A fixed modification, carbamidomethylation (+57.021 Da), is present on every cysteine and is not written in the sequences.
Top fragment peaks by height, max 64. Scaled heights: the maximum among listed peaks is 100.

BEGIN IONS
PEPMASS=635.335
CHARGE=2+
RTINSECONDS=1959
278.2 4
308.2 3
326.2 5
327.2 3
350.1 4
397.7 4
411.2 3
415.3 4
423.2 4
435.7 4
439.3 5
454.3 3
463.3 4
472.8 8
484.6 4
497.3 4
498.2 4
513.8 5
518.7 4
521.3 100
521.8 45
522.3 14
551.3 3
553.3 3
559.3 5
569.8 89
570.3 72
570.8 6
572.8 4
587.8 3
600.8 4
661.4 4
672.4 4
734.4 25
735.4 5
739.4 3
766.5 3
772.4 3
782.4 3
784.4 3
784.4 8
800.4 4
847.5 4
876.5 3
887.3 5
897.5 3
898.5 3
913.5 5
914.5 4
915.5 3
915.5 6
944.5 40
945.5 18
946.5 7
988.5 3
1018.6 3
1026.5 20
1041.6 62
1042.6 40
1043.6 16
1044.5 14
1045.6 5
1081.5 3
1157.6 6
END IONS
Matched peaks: 847.5: y7, 944.5: y8, 472.8: y8++, 1041.6: y9, 521.3: y9++, 569.8: y10++, 326.2: b3, 423.2: b4, 308.2: b3-H2O, 734.4: y6 or b7, 945.5: y8 M+1, 1042.6: y9 M+1
Assignment: MPPPLPTRVDF
Confidence in the match: 99%
Mods: none
Molecular formula: C59H92N14O15S
Precursor neutral mass: 1268.655 Da

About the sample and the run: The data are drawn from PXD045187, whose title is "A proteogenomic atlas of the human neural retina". The specimen is from Homo sapiens. Sample conditions: material: neural retina; clinical group: healthy (no visual impairment). The proteins had been digested by chymotrypsin. Acquired on timsTOF Pro 2. Fragments were measured at unit resolution, so match them within 0.5 m/z.